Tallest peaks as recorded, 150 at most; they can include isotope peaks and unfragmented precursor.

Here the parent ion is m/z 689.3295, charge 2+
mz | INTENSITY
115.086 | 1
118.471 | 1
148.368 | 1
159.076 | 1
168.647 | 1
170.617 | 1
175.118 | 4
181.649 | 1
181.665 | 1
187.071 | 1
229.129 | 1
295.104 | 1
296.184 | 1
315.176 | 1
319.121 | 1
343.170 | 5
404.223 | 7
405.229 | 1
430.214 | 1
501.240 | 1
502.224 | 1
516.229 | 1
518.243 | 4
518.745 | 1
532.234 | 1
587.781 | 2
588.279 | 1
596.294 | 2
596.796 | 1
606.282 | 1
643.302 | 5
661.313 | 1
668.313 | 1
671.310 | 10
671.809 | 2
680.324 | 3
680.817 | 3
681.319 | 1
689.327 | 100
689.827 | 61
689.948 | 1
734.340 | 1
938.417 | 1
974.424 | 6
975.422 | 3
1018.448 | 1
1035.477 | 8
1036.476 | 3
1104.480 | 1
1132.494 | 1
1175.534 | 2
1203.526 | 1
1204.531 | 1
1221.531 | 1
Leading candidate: GERPGFQSDSAAR (firm)
Modifications: none
Monoisotopic mass: 1376.6433 Da
Precursor mass error: +0.8 ppm
Share of listed intensity explained: 88%
Organism: Mycobacterium tuberculosis
Peak assignments:
* 689.327 = parent++
* 689.827 = parent++ 13C
* 1035.477 = y10
* 404.223 = y4
* 974.424 = b9
* 343.170 = b3
* 518.243 = y10++
* 175.118 = y1
* 1036.476 = y10 13C
* 680.324 = parent-H2O++
* 975.422 = b9 13C
* 680.817 = parent-NH3++
* 596.294 = y11++
* 587.781 = y11-NH3++
* 1175.534 = a12
* 1203.526 = b12
* 518.745 = y10++ 13C
* 596.796 = y11++ 13C
* 1132.494 = b11
* 606.282 = y6
* 1204.531 = b12 13C
* 588.279 = y11-NH3++ 13C
* 938.417 = y9
* 159.076 = a2
* 734.340 = y7
* 315.176 = a3
* 1018.448 = y10-NH3
* 229.129 = y2-NH3
* 681.319 = parent-NH3++ 13C
* 187.071 = b2
* 501.240 = y5-H2O
* 405.229 = y4 13C
* 502.224 = y5-NH3

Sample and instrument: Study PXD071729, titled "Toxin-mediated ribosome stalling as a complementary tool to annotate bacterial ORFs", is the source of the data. Taxonomy: Mycobacterium tuberculosis H37Rv. enzyme=trypsin. Source instrument: Orbitrap Eclipse.